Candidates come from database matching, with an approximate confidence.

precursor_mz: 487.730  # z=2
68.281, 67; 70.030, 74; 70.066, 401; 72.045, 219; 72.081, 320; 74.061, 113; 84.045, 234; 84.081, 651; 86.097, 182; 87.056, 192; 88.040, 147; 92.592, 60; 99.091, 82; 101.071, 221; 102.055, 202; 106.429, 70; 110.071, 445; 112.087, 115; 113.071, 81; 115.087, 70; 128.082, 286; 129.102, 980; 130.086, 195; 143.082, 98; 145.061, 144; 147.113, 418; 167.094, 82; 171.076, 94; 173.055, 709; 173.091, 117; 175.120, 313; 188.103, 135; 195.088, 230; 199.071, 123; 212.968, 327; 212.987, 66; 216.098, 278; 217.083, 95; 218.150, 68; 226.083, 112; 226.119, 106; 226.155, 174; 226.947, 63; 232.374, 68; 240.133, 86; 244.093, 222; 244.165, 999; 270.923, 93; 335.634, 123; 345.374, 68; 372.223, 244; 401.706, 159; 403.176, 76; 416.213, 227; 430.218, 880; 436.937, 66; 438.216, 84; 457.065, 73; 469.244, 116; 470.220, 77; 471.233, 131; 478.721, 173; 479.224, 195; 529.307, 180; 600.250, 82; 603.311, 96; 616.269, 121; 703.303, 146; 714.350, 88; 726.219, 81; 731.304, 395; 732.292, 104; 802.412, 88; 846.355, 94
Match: DGASDREPK (99%)
Formula: C38H63N13O17
Calculated monoisotopic mass: 973.4465 Da
Bonds covered: 6 of 8
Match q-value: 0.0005
Protein's organism: Bos taurus
Stretches of unproven order: S4-D5, R6-E7
Assigned peaks:
- 70.07: imm(P)
- 84.05: imm(E-H2O)
- 84.08: imm(K-NH3)
- 88.04: a1+
- 102.06: imm(E)
- 112.09: imm(R-NH3)
- 129.10: y1-H2O+
- 130.09: y1-NH3+
- 145.06: a2+
- 147.11: y1+
- 173.06: b2+
- 216.10: a3+
- 226.08: b3-H2O+
- 226.16: y2-H2O+
- 244.09: b3+
- 244.17: y2+
- 401.71: y7++
- 430.22: y8++
- 478.72: p-H2O++
- 479.22: p-NH3++
- 529.31: y4+
- 703.30: a7+
- 714.35: y6-NH3+
- 731.30: b7+
- 802.41: y7+

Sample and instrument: The sample was sourced from Bos taurus. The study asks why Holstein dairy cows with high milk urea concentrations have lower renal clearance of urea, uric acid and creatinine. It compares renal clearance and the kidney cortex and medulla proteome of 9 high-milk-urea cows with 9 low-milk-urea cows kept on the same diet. Sample details: strain: German Holstein; material: kidney cortex and medulla; medium: total mixed ration, 15% crude protein. Digested with trypsin. MS instrument: Q Exactive HF.